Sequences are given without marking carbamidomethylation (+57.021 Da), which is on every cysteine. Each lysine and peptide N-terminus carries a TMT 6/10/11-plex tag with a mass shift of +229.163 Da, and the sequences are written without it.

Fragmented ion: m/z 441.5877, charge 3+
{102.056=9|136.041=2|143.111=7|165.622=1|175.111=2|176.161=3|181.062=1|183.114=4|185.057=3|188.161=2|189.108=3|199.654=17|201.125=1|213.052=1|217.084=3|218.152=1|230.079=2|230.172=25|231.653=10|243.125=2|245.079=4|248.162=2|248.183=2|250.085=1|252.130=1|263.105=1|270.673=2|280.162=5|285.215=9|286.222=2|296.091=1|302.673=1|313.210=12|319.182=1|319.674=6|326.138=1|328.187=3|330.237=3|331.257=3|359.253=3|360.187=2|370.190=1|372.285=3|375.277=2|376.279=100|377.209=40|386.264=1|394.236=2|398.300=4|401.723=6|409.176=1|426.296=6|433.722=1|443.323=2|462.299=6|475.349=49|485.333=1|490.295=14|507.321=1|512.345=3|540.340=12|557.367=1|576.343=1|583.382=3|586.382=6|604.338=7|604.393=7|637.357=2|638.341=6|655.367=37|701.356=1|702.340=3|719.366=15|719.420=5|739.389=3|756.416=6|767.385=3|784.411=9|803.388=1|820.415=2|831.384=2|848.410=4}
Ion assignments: y1 376.279, y2 475.349, y3 604.393, y4 719.420, b1 377.209, b2 490.295, b3 604.338, b4 719.366, b5 848.410, y1-17 359.253, y3-18 586.382, b2-64 426.296, b3-64 540.340, b4-64 655.367, b4-18 701.356, b4-17 702.340, b5-64 784.411, b5-17 831.384, a2 462.299, a3 576.343, a5 820.415, int DE-28 217.084, int ND 230.079, int DE 245.079, immonium E 102.056, cleaved tag 230.172
Best match: M(ox)INDEVK, 99%
Modifications: oxidation on M1
Mass error: +7.2 ppm
Share of listed intensity explained: 68%
Taxon: Desulfitobacterium hafniense

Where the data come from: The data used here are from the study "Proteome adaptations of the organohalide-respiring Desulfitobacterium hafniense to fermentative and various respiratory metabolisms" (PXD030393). Source species: Desulfitobacterium hafniense DCB-2. Sample conditions: strain: DCB-2; material: cells; extract: OFF-Gel peptide fraction; fraction: 02. The proteins had been digested by trypsin. The instrument was Orbitrap Fusion Lumos, and the fragmentation method was HCD.